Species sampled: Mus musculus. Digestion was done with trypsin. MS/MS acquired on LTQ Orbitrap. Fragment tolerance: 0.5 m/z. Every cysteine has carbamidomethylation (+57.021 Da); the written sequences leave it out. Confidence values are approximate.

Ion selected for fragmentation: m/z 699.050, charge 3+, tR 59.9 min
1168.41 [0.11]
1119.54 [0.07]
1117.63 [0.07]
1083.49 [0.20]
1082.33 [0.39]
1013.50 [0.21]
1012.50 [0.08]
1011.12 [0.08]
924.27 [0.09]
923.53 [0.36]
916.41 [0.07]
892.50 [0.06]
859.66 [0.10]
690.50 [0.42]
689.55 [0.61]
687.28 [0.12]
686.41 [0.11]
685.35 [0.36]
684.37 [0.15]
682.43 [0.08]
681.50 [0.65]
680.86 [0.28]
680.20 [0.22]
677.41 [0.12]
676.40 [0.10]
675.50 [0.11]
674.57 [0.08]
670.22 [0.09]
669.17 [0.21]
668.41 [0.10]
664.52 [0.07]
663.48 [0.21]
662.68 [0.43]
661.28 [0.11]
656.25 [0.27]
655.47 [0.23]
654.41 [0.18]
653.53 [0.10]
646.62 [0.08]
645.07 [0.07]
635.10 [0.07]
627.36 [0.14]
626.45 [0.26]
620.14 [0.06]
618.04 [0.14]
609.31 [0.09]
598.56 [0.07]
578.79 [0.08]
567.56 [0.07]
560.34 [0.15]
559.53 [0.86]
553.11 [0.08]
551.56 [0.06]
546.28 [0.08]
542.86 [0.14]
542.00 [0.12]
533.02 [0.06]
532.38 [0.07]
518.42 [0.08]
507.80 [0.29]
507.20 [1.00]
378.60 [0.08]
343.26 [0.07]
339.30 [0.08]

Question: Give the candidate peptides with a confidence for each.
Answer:
1. K(+6.02)TYITDPVSAPCAPPLQPK(+6.02) (prob. 99%)

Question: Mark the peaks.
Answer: y6^2 (343.26); y7^2 (378.60); y9^2 (507.20); b10^2 (542.00); y10^2 (542.86); b12-18^2 (661.28); y6-17 (668.41); y13-18^2 (675.50); y13^2 (684.37); y6 (685.35); y6 13C (686.41); b16^2 (859.66); y8 (916.41); b17^2 (923.53); b8 (924.27); y9 (1013.50); b10 (1082.33); b10 13C (1083.49)